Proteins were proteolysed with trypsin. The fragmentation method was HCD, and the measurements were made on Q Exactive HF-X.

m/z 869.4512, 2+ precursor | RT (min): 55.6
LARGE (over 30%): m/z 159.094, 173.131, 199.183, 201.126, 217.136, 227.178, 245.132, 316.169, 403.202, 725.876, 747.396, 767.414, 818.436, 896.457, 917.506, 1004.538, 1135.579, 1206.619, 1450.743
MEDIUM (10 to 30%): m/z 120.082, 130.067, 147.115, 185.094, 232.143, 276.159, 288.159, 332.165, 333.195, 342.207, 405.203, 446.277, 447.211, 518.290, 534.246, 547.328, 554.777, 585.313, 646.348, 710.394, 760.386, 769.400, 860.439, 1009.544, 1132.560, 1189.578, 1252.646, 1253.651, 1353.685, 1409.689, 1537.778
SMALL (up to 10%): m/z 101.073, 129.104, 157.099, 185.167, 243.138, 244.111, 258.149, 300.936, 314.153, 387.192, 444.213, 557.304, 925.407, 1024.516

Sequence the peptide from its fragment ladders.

The precursor at m/z 869.4512 with charge 2+ has a neutral mass of 1736.888 Da.

y ladder (C-terminus first), start = water + proton (19.018):
y1 147.115: +128.097 = K
y2 276.159: +129.044 = E
y3 405.203: +129.044 = E
y4 518.290: +113.087 = L/I
y5 646.348: +128.058 = Q
y6 747.396: +101.048 = T
y7 818.436: +71.040 = A
y8 917.506: +99.070 = V
y9 1004.538: +87.032 = S
y10 1135.579: +131.041 = M
y11 1206.619: +71.040 = A
y12 1353.685: +147.066 = F
y13 1450.743: +97.058 = P
y14 1537.778: +87.035 = S
End of the y ladder to MH+: 200.12 = a gap that may be L/I + S, or T + V (this step gives no order)

b series, N-terminal end first, starting from the mass of a proton (1.007):
b2 201.126: +200.119 = a gap that may be L/I + S, or T + V (this step gives no order)
b3 288.159: +87.033 = S

Reading, N- to C-terminus: <200.119>SPFAMSVATQLEEK (unresolved stretches are given as masses). L is written for L/I.

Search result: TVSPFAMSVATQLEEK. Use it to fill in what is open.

- TV: calculated 200.116, observed 200.119
Peptide mass: 1736.865 Da (calculated).

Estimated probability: 0.99
Peak identities:
y1	147.115
y2	276.159
y3	405.203
y4	518.290
y5	646.348
y6	747.396
y7	818.436
y8	917.506
y9	1004.538
y10	1135.579
y11	1206.619
y12	1353.685
y13	1450.743
y13(2+)	725.876
y14	1537.778
b2	201.126
b3	288.159
y1-18	129.104
y2-18	258.149
y3-18	387.192
y14-18(2+)	760.386
b6-18	585.313
a2	173.131
precursor-18(2+)	860.439
int. SP-28	157.099
int. SP	185.094
int. PF-28	217.136
int. LE	243.138
int. PF	245.132
int. SPF-18	314.153
int. PFA	316.169
int. SPF	332.165
int. SPFA	403.202
int. PFAM	447.211
int. PFAMS	534.246
immonium Q	101.073
immonium F	120.082
Likely co-fragmented peptide: IIDSQLSEHQAEGWLEGYTLTGR (3+), giving b2 227.178, y2 232.143, b3 342.207, y4 446.277, y5 547.328, b5 557.304, y6 710.394, y7 767.414, y8 896.457, y9 1009.544, y11 1252.646